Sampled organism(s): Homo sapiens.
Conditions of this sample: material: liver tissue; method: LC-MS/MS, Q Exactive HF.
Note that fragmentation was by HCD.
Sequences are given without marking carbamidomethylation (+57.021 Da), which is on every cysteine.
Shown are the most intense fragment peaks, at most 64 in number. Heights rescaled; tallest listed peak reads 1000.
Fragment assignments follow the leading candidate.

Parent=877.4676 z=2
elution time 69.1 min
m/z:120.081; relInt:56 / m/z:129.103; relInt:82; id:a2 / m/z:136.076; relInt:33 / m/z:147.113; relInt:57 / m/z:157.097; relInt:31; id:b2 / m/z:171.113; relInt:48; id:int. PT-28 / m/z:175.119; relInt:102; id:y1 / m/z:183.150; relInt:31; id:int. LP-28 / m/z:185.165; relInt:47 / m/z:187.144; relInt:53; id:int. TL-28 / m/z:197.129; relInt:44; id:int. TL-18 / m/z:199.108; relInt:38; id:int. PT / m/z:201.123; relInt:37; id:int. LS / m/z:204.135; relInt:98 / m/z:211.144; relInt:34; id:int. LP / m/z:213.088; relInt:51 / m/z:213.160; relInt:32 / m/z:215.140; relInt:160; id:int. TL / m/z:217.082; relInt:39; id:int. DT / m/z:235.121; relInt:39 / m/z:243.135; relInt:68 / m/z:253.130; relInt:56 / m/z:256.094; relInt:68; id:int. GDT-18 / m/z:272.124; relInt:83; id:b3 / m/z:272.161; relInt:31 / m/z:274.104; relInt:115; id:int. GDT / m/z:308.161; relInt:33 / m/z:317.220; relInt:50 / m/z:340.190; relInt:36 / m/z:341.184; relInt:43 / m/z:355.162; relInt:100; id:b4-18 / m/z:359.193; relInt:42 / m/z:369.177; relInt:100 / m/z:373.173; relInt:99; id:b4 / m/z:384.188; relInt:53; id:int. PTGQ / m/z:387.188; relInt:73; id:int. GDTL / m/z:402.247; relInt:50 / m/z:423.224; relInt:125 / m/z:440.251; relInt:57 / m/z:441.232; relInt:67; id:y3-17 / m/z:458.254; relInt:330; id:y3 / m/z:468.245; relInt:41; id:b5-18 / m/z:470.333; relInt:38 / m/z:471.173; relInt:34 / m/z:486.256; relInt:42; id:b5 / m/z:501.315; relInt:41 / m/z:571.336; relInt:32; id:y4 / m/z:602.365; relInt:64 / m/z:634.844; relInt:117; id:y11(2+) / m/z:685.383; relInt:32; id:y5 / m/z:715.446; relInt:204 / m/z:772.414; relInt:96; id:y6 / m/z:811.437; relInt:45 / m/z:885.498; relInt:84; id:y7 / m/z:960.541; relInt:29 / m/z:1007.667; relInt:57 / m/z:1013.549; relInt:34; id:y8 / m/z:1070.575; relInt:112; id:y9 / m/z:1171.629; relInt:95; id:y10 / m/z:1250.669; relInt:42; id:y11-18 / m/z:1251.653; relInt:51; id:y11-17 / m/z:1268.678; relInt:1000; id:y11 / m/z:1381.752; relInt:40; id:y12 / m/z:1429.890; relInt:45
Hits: {"VGDTLPTGQLSNIPWR": "99%"}
Modified residues: none; Monoisotopic mass: 1752.9159 Da; Precursor error: +2.7 ppm; Explained intensity: 68%; Backbone bonds with an ion: 13 of 15; From protein: AP-3 complex subunit mu-1 (AP3M1, Q9Y2T2); Position in protein: 153-168; Precursor neutral mass: 1752.921 Da